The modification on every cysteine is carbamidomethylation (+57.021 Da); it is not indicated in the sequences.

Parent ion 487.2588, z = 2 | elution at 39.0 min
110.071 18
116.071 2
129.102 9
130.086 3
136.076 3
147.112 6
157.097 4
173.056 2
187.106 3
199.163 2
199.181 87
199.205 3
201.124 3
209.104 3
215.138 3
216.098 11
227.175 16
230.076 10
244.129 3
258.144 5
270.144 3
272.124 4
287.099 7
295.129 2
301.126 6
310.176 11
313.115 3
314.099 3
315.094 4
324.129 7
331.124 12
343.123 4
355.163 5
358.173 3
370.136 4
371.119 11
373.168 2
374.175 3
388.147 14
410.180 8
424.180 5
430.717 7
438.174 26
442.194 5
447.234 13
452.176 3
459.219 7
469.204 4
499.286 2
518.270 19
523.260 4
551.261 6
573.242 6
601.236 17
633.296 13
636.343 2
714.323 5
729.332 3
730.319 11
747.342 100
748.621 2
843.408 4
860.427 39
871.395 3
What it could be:
1. IINDAHYK | 99%
Mods: none
Chemical formula: C44H68N12O13
Precursor error: +0.2 ppm
Cleavages seen: 7 of 7
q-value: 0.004
Precursor neutral mass: 972.503 Da
Cleavage: one end was not made by the enzyme
Order not fixed by the main ion series: none
Fragment ions: 147.112 is y1 +K, 310.176 is y2 +Y, 447.234 is y3 +H, 518.270 is y4 +A, 633.296 is y5 +D, 747.342 is y6 +N, 374.175 is y6++, 860.427 is y7 +I, 430.717 is y7++, 227.175 is b2 +II, 129.102 is y1-H2O, 130.086 is y1-NH3, 729.332 is y6-H2O, 730.319 is y6-NH3, 199.181 is a2, 209.104 is internal-AH, 230.076 is internal-ND, 324.129 is internal-DAH, 438.174 is internal-NDAH, 110.071 is imm. H, 136.076 is imm. Y

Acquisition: Species in the dataset: Ramazzottius varieornatus and Hypsibius exemplaris. Conditions of this sample: material: storage cells; treatment: starved 48 h. Digest: trypsin. The instrument in this experiment was Orbitrap Exploris 480; ions were fragmented by HCD.